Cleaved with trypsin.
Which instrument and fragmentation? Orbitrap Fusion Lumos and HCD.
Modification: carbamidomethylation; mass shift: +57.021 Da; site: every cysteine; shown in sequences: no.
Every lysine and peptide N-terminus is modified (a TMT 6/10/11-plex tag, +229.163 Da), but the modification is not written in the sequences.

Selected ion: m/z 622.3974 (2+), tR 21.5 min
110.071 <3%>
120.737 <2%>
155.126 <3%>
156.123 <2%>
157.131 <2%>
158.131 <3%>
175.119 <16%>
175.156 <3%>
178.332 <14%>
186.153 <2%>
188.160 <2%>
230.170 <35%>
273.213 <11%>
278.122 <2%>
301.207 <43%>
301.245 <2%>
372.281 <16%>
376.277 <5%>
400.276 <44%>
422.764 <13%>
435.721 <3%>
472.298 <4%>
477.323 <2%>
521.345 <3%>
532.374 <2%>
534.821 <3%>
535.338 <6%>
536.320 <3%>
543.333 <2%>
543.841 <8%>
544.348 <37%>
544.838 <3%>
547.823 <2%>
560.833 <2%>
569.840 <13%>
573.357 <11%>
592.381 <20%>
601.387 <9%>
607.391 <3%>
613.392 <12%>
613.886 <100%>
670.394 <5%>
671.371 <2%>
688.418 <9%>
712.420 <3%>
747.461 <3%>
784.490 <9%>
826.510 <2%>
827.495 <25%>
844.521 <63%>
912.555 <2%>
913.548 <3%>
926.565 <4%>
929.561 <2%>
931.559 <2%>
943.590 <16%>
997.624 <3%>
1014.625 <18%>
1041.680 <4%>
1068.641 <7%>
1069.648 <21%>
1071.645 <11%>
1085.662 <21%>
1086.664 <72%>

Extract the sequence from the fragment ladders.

The neutral mass is 1242.780 Da for the 2+ precursor at m/z 622.3974.

With water plus a proton (19.018) as the starting point, the y ladder from the C-terminus reads:
y1 175.119: +156.101 = R
y2 532.374: +357.255 = K(+229.16)
y4 747.461: +215.087 = a gap consistent with N + T, or Q + S
y5 844.521: +97.060 = P
y6 943.590: +99.069 = V
From the last y ion up to MH+: 300.20 = A with the terminal +229.16

b series from the N-terminal end, starting value H+ (1.007):
b1 301.207: +300.200 = A with the terminal +229.16
b2 400.276: +99.069 = V
b? 712.420: +312.144 = a gap, left open
The last b ion falls 513.36 short of MH+ minus water, which corresponds to a gap consistent with K(+229.16) + R

Sequence with mass gaps: AVP[215.087 Da]KR.

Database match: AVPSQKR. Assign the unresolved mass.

SQ weighs 215.091, for the gap of 215.087.
The whole peptide comes to 1242.781 Da, against 1242.780 measured.

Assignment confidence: fairly confident, 85%
What each peak is: 175.12 (y1), 230.17 (tag ion), 273.21 (a1), 301.21 (b1), 372.28 (a2), 400.28 (b2), 422.76 (y5(2+)), 472.30 (y6(2+)), 532.37 (y2), 535.34 (b6(2+)), 573.36 (int(SQK)), 613.39 (parent-H2O(2+)), 613.89 (parent-NH3(2+)), 712.42 (b5), 747.46 (y4), 826.51 (y5-H2O), 827.50 (y5-NH3), 844.52 (y5), 926.57 (y6-NH3), 943.59 (y6)